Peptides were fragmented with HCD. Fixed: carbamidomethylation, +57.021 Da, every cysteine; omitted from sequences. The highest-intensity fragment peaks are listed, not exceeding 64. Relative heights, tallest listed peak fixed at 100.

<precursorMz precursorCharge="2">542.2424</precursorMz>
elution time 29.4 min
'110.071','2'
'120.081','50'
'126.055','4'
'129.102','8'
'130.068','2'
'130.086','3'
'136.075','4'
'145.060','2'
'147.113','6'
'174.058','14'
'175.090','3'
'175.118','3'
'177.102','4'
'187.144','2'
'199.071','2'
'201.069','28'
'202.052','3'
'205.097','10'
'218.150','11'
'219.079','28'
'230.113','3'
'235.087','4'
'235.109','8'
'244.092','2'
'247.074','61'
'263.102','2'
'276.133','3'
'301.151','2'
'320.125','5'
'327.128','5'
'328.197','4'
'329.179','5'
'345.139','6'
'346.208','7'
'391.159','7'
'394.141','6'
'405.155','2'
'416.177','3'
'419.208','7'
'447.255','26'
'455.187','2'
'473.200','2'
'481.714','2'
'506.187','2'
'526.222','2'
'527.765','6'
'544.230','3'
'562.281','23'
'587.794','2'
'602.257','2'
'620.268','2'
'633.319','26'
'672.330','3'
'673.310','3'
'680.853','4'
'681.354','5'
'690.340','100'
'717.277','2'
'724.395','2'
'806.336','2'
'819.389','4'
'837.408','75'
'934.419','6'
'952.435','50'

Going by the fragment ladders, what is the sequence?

Precursor m/z 542.2424, charge 2+, neutral mass 1082.470 Da.

From a start of water plus a proton (19.018), the y ions read from the C-terminal end:
y1 147.113: +128.095 = K
y2 218.150: +71.037 = A
y3 346.208: +128.058 = Q
y4 447.255: +101.047 = T
y5 562.281: +115.026 = D
y6 633.319: +71.038 = A
y7 690.340: +57.021 = G
y8 837.408: +147.068 = F
y9 952.435: +115.027 = D
MH+ minus the last y ion: 131.04 = M

From a start of one proton (1.007), the b ions read from the N-terminal end:
b2 247.074: +246.067 = a gap that fits D + M (order open)
b3 394.141: +147.067 = F

The match is the peptide MDFGADTQAK. Its calculated mass is 1082.470 Da.

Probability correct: 99%
Identified fragments: imm(F) (120.081), y1-H2O (129.102), y1-NH3 (130.086), y1 (147.113), FG-CO internal (177.102), FG internal (205.097), y2 (218.150), a2 (219.079), TQ internal (230.113), DF-CO internal (235.109), GAD internal (244.092), b2 (247.074), DF internal (263.102), FGA internal (276.133), TQA internal (301.151), DFG internal (320.125), DTQ-H2O internal (327.128), y3-H2O (328.197), y3-NH3 (329.179), DTQ internal (345.139), y3 (346.208), DFGA internal (391.159), b3 (394.141), ADTQ internal (416.177), y8++ (419.208), y4 (447.255), y5 (562.281), y6 (633.319), y7-H2O (672.330), y7-NH3 (673.310), y7 (690.340), y8 (837.408), y9-H2O (934.419), y9 (952.435)